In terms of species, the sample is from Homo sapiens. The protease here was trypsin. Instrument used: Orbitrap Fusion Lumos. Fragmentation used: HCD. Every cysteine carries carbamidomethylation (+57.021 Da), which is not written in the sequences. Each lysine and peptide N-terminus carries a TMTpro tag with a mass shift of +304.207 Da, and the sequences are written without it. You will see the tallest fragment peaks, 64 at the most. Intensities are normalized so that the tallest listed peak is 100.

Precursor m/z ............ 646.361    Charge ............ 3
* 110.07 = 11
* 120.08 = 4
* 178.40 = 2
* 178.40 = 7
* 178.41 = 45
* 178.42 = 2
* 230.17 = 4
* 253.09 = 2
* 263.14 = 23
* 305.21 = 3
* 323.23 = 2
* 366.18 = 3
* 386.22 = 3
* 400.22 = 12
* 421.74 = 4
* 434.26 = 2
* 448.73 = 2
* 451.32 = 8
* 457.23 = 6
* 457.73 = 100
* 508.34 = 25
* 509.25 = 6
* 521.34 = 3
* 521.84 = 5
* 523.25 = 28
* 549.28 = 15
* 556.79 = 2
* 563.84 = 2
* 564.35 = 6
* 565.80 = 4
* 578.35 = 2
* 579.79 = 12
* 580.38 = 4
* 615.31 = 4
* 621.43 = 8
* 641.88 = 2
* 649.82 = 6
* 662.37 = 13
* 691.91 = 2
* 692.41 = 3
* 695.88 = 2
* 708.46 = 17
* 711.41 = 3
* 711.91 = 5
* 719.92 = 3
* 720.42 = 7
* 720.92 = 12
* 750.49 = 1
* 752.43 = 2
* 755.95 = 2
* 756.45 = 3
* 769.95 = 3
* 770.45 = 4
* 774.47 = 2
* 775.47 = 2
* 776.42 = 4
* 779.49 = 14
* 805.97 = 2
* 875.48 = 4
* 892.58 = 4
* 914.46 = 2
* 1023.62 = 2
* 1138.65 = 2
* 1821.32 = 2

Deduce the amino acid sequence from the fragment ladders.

Taking the precursor at m/z 646.361 with its charge of 3+, we get a neutral mass of 1936.061 Da.

y series | from C-terminus | start H2O + H+ (19.018):
y1 451.32: +432.30 = K(+304.21)
y2 508.34: +57.02 = G
y3 621.43: +113.09 = L/I
y4 708.46: +87.03 = S
y5 779.49: +71.03 = A
y6 892.58: +113.09 = L/I
y7 1023.62: +131.04 = M
y8 1138.65: +115.03 = D
Between the last y ion and the whole peptide (MH+): 798.42 = an unresolved gap

Beginning at a proton (1.007), read the b ions from the N-terminus:
b1 434.26: +433.25 = E with the terminal +304.21
b2 549.28: +115.02 = D
b3 662.37: +113.09 = L/I
b5 914.46: +252.09 = a gap that fits D + H (order open)

Given the precursor mass, the b ion at 662.37 and the y ion at 1138.65 break bonds that are 137.06 apart: H

Match = EDLHDMLASLGK, mass (calc.) = 1936.058 Da. The steps do not tell L from I, so the letters chosen there are not shown by the ladders.

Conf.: almost certain, 99%
Peak identities:
- b5++, 457.73
- b6++, 523.25
- y2, 508.34
- y4, 708.46
- b2, 549.28
- y5, 779.49
- b3, 662.37
- b7++, 579.79
- b4++, 400.22
- Imm-H, 110.07
- y1, 451.32
- y3, 621.43
- b9-H2O++, 649.82
- y6, 892.58
- b8++, 615.31
- internal DLH, 366.18
- tag ion, 305.21
- b5, 914.46
- b5-H2O++, 448.73
- y8, 1138.65
- b1, 434.26
- internal HD, 253.09
- y7, 1023.62